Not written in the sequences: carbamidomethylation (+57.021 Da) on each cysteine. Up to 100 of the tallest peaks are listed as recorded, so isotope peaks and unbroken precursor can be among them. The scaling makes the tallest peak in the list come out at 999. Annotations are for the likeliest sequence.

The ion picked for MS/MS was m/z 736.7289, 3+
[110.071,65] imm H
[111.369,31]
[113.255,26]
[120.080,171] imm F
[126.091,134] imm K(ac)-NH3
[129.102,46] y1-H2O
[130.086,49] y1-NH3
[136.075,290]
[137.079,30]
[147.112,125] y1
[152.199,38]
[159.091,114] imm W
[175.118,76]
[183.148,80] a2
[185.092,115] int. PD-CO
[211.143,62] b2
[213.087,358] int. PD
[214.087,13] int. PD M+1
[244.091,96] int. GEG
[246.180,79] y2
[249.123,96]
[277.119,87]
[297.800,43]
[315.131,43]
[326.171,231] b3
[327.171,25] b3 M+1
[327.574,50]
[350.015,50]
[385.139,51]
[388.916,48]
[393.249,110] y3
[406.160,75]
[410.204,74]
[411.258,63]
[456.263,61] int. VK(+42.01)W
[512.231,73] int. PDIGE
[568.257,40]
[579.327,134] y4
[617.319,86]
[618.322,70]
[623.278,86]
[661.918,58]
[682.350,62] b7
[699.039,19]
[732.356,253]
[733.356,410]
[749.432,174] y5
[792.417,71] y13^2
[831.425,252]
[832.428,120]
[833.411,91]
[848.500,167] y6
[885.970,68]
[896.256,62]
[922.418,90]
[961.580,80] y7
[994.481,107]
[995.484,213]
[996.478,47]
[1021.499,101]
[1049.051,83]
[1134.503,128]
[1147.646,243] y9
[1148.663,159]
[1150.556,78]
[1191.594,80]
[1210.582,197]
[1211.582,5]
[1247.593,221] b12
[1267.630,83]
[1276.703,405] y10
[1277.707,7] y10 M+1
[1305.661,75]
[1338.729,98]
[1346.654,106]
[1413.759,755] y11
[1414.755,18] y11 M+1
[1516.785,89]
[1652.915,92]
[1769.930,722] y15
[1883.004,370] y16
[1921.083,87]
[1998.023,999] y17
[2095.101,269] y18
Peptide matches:
* LPDIGEGIHEGEIVK(+42.01)WFVK (confidence 90%)
PTMs: acetylation on K15; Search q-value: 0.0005; Precursor neutral mass: 2207.165 Da; Stretches of unproven order: G5-E6, G11-E12

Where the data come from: The biological source of the sample is Staphylococcus aureus. Digestion of the proteins employed trypsin. Mass spectrometer used: Orbitrap Fusion Lumos.